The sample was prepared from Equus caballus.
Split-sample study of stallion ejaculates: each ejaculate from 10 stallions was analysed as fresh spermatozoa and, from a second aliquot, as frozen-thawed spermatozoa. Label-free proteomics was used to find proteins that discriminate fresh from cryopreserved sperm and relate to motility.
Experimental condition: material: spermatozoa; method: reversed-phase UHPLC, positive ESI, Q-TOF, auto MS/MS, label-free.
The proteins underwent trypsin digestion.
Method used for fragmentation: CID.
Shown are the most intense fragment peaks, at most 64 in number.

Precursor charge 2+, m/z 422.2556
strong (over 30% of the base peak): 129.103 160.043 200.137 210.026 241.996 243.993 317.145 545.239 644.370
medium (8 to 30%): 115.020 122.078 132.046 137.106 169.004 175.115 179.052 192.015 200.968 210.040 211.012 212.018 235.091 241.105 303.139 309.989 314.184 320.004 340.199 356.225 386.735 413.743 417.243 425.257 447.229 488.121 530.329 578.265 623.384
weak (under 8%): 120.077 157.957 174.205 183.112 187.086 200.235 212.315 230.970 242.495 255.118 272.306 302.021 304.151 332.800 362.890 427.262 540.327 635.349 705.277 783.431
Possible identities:
1. AKNLIER (95%)
Molecular formula: C36H66N12O11
Calculated monoisotopic mass: 842.4974 Da
Error: -0.9 ppm
Protein: Zona pellucida binding protein (ZPBP, A0A3Q2GWC0)
Fragment ions: y1 at 175.115; b2-NH3 at 183.112; b2 at 200.137; b3 at 314.184; y6²⁺ at 386.735; parent-NH3²⁺ at 413.743; y3 at 417.243; b4 at 427.262; y4 at 530.329; y5 at 644.370